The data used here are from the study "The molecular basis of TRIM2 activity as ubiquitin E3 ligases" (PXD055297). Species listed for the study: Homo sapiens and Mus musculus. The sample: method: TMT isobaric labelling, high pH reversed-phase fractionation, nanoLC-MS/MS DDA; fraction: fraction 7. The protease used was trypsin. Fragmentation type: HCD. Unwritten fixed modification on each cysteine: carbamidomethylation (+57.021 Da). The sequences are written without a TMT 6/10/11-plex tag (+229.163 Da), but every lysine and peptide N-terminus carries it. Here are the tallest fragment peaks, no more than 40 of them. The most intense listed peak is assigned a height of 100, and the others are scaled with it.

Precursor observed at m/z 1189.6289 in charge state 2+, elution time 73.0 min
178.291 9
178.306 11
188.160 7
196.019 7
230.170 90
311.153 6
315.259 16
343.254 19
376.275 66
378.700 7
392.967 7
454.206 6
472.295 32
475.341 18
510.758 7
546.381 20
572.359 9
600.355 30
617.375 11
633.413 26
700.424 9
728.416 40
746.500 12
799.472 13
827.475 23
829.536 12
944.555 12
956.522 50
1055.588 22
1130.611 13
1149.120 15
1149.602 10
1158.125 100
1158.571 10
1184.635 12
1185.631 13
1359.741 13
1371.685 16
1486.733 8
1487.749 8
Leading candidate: IEQQVEVEADDM(ox)ISAVK [very strong]
Modifications: oxidation on M12; Molecular formula: C96[13C]8H174N22[15N]2O36S; Calculated mass: 2377.2452 Da; Mass error: -0.8 ppm; Intensity explained: 64%; Bond coverage: 13 of 16; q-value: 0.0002; Taxon: Mus musculus; Stretches of unproven order: A9-M12
Identified fragments: whole tag = 230.170 | y1 = 376.275 | b6 = 956.522 | b4 = 728.416 | b2 = 472.295 | b3 = 600.355 | y4 = 633.413 | b5 = 827.475 | b7 = 1055.588 | y3 = 546.381 | b1 = 343.254 | y2 = 475.341 | a1 = 315.259 | b8+i = 1185.631 | y7-CH4SO = 944.555 | y6-CH4SO = 829.536 | b8 = 1184.635 | y5 = 746.500 | a3 = 572.359